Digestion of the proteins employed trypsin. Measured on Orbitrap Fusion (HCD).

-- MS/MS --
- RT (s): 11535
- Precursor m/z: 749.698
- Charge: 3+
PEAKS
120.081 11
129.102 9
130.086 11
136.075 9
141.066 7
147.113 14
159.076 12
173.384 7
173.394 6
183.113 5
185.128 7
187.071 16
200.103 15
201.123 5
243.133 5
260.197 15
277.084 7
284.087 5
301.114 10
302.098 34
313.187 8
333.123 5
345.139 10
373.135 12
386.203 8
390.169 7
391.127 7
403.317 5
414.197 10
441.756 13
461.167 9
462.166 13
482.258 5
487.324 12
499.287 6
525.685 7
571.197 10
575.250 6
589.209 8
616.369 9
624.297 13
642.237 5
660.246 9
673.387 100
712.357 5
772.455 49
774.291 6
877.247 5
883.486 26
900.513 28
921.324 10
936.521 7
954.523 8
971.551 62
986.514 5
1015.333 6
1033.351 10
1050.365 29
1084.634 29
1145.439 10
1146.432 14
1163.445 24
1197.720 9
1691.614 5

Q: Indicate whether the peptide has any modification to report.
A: Yes, it is modified: oxidation on M9.

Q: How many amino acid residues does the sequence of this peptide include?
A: 21 amino acid residues.

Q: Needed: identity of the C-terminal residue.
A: Lysine, i.e. K.

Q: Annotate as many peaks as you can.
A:
147.113,y1
260.197,y2
487.324,y4
616.369,y5
673.387,y6
772.455,y7
900.513,y8
971.551,y9
1084.634,y10
1197.720,y11
187.071,b2
302.098,b3
373.135,b4
589.209,b6
660.246,b7
774.291,b8
921.324,b9
1050.365,b10
1163.445,b11
129.102,y1-18
130.086,y1-17
883.486,y8-17
441.756,y8-18(2+)
954.523,y9-17
284.087,b3-18
571.197,b6-18
642.237,b7-18
1145.439,b11-18
1146.432,b11-17
159.076,a2
345.139,a4
185.128,internal LA
200.103,internal AQ
243.133,internal EL
277.084,internal M(ox)E
301.114,internal GEN
313.187,internal LAQ
333.123,internal ANM(ox)
390.169,internal M(ox)EL
391.127,internal NM(ox)E
414.197,internal QVGE
462.166,internal EANM(ox)

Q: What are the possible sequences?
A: ADDASEANM(ox)ELLAQVGENLLK (confident, 99%)

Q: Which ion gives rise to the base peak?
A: m/z 673.387 is labelled y6, which refers to the last 6 residues (GENLLK), charge 1+.